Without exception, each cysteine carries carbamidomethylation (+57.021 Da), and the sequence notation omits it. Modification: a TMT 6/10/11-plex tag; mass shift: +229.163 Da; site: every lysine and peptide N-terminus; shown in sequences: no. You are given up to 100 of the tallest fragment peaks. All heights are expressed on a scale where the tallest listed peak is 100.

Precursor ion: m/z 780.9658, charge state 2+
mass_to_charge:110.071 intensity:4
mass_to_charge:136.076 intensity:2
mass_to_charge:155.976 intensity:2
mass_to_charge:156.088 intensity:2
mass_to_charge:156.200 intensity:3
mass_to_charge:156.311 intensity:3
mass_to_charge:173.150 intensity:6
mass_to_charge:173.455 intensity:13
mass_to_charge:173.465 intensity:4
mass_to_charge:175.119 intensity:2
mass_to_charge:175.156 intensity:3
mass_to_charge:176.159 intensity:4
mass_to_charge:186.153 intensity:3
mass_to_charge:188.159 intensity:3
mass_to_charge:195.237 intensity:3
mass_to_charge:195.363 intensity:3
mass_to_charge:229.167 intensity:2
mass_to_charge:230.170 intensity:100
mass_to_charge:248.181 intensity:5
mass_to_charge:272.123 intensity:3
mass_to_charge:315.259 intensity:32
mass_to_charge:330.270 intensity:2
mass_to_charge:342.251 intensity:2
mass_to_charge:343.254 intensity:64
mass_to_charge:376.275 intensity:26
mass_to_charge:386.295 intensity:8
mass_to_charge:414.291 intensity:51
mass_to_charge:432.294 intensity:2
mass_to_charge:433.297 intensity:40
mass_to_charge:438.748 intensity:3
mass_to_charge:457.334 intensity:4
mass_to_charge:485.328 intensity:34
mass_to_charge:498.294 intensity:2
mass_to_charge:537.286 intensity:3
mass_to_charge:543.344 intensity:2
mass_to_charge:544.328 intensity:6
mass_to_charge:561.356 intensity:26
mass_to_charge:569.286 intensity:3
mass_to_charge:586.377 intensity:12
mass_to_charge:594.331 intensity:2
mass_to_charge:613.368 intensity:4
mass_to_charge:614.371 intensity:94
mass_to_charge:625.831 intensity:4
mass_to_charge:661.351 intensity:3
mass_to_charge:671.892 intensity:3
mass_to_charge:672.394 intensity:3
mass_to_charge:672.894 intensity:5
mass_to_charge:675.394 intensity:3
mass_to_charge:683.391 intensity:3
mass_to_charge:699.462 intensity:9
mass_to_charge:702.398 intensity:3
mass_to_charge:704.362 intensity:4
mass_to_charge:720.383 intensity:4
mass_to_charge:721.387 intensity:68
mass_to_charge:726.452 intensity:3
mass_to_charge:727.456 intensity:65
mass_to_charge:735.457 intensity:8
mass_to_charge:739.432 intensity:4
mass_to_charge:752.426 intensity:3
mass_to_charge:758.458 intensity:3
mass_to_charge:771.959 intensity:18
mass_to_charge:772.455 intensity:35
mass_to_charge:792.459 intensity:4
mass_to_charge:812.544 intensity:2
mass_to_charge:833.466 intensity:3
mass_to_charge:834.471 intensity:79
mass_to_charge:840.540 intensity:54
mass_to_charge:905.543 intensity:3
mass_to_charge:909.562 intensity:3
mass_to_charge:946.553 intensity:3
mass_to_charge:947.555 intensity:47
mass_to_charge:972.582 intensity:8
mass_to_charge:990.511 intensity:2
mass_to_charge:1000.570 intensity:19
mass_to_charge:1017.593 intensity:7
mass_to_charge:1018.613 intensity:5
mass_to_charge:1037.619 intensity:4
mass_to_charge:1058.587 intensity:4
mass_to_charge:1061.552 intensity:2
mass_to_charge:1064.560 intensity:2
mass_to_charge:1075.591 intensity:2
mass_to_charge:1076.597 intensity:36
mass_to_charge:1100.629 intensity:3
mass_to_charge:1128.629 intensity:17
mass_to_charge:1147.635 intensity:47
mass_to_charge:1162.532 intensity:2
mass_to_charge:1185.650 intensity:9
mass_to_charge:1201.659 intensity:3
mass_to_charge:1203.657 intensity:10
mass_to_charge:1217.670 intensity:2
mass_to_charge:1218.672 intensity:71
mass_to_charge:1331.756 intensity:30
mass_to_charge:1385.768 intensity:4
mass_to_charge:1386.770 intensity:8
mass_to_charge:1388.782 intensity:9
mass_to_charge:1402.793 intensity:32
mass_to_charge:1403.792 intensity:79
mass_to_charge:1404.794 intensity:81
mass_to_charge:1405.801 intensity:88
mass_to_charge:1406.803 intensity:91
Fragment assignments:
| m/z | ion |
|---|---|
| 230.17 | cleaved tag |
| 614.37 | b4 |
| 834.47 | y5 |
| 1218.67 | y9 |
| 721.39 | y4 |
| 727.46 | b5 |
| 343.25 | b1 |
| 840.54 | b6 |
| 414.29 | b2 |
| 1147.64 | y8 |
| 947.56 | y6 |
| 433.30 | y2 |
| 1076.60 | y7 |
| 772.46 | parent-NH3++ |
| 485.33 | b3 |
| 315.26 | a1 |
| 376.28 | y1 |
| 561.36 | y3 |
| 1000.57 | b7 |
| 771.96 | parent-H2O++ |
| 1128.63 | b8 |
| 586.38 | a4 |
| 1185.65 | b9 |
| 699.46 | a5 |
| 972.58 | a7 |
| 386.30 | a2 |
| 544.33 | y3-NH3 |
| 704.36 | y4-NH3 |
| 1058.59 | y7-H2O |
| 457.33 | a3 |
| 272.12 | internal AAE |
| 1100.63 | a8 |
| 812.54 | a6 |
| 543.34 | y3-H2O |
Plausible peptides: {"LAAEILCQGK": "99%"}
PTMs: only the fixed ones | Monoisotopic mass: 1559.9111 Da | Share of listed intensity explained: 64% | Protein's organism: Homo sapiens | Precursor neutral mass: 1559.917 Da | Order not shown by the fragments: none

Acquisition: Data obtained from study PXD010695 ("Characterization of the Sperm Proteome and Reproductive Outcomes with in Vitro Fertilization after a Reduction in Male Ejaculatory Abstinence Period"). Sample origin: Homo sapiens. The protease used was trypsin. MS instrument: Orbitrap Fusion | fragmentation: HCD.